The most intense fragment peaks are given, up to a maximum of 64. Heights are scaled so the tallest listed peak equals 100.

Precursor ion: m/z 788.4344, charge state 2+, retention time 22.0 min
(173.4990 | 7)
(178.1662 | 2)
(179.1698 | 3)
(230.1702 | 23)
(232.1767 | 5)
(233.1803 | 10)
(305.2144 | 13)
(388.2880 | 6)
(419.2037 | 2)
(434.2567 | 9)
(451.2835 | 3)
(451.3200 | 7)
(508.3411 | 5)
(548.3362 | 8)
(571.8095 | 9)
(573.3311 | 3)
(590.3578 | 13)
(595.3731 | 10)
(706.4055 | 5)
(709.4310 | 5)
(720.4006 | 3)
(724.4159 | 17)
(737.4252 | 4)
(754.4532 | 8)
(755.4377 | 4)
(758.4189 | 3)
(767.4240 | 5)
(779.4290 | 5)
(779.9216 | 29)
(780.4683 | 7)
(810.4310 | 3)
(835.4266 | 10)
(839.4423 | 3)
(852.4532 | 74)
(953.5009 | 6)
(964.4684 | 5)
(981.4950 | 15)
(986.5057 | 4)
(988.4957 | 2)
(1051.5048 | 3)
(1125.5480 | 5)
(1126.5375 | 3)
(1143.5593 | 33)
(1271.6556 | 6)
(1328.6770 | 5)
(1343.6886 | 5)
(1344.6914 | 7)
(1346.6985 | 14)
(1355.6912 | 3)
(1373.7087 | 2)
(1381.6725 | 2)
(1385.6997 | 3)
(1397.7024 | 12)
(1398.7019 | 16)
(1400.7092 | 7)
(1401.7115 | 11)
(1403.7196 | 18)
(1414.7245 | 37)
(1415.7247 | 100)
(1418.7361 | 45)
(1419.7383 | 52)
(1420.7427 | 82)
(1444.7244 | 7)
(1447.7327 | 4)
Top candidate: (+304.21)-ERFDESGK(+304.21), probability 0.99
PTMs: a TMTpro tag on the N-terminus and a TMTpro tag on K8
Molecular formula: C56[13C]14H112N14[15N]4O22
Theoretical neutral mass: 1574.8550 Da
Error: -0.5 ppm
Matched intensity: 31%
Cleavages seen: 7 of 7
Annotated peaks:
(173.4990 | 7) <n/a>
(178.1662 | 2) <n/a>
(179.1698 | 3) <n/a>
(230.1702 | 23) <n/a>
(232.1767 | 5) <n/a>
(233.1803 | 10) <n/a>
(305.2144 | 13) <intact tag>
(388.2880 | 6) <n/a>
(419.2037 | 2) <internal RFD>
(434.2567 | 9) <b1+>
(451.2835 | 3) <n/a>
(451.3200 | 7) <y1+>
(508.3411 | 5) <y2+>
(548.3362 | 8) <n/a>
(571.8095 | 9) <y7++>
(573.3311 | 3) <b2-NH3+>
(590.3578 | 13) <b2+>
(595.3731 | 10) <y3+>
(706.4055 | 5) <y4-H2O+>
(709.4310 | 5) <a3+>
(720.4006 | 3) <b3-NH3+>
(724.4159 | 17) <y4+>
(737.4252 | 4) <b3+>
(754.4532 | 8) <n/a>
(755.4377 | 4) <n/a>
(758.4189 | 3) <n/a>
(767.4240 | 5) <n/a>
(779.4290 | 5) <precursor-H2O++>
(779.9216 | 29) <precursor-NH3++>
(780.4683 | 7) <n/a>
(810.4310 | 3) <n/a>
(835.4266 | 10) <b4-NH3+>
(839.4423 | 3) <y5+>
(852.4532 | 74) <b4+>
(953.5009 | 6) <a5+>
(964.4684 | 5) <b5-NH3+>
(981.4950 | 15) <b5+>
(986.5057 | 4) <y6+>
(988.4957 | 2) <n/a>
(1051.5048 | 3) <b6-NH3+>
(1125.5480 | 5) <b7+>
(1126.5375 | 3) <n/a>
(1143.5593 | 33) <n/a>
(1271.6556 | 6) <n/a>
(1328.6770 | 5) <n/a>
(1343.6886 | 5) <n/a>
(1344.6914 | 7) <n/a>
(1346.6985 | 14) <n/a>
(1355.6912 | 3) <n/a>
(1373.7087 | 2) <n/a>
(1381.6725 | 2) <n/a>
(1385.6997 | 3) <n/a>
(1397.7024 | 12) <n/a>
(1398.7019 | 16) <n/a>
(1400.7092 | 7) <n/a>
(1401.7115 | 11) <n/a>
(1403.7196 | 18) <n/a>
(1414.7245 | 37) <n/a>
(1415.7247 | 100) <n/a>
(1418.7361 | 45) <n/a>
(1419.7383 | 52) <n/a>
(1420.7427 | 82) <n/a>
(1444.7244 | 7) <n/a>
(1447.7327 | 4) <n/a>

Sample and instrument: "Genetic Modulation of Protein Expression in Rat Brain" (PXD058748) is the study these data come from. The sample analysed here came from Rattus norvegicus. Sample conditions: material: whole brain. Protease used: trypsin. Peptides were fragmented with HCD and the spectra were recorded on Orbitrap Fusion.